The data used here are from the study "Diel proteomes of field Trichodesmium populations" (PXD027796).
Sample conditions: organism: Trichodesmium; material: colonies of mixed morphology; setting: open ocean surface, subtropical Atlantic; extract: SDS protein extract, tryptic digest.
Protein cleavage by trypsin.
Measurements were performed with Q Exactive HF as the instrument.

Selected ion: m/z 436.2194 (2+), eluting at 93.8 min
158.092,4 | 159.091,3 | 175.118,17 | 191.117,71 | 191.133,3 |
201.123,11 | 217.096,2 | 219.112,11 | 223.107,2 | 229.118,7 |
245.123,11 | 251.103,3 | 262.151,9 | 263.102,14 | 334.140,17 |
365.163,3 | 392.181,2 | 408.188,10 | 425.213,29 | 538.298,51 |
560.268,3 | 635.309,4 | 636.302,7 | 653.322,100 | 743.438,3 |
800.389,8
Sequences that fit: {"AFDLYSR": "moderate", "AFDIYSR": "very weak"}
The sequence fits with Ile and with Leu.
Observed mass: 870.424 Da
What each peak is (top candidate): 158.092 y1-17 | 175.118 y1 | 191.117 a2 | 201.123 DL-28 internal | 219.112 b2 | 223.107 YS-28 internal | 229.118 DL internal | 245.123 y2-17 | 251.103 YS internal | 262.151 y2 | 263.102 FD internal | 334.140 b3 | 392.181 DLY internal | 408.188 y3-17 | 425.213 y3 | 538.298 y4 | 635.309 y5-18 | 636.302 y5-17 | 653.322 y5 | 800.389 y6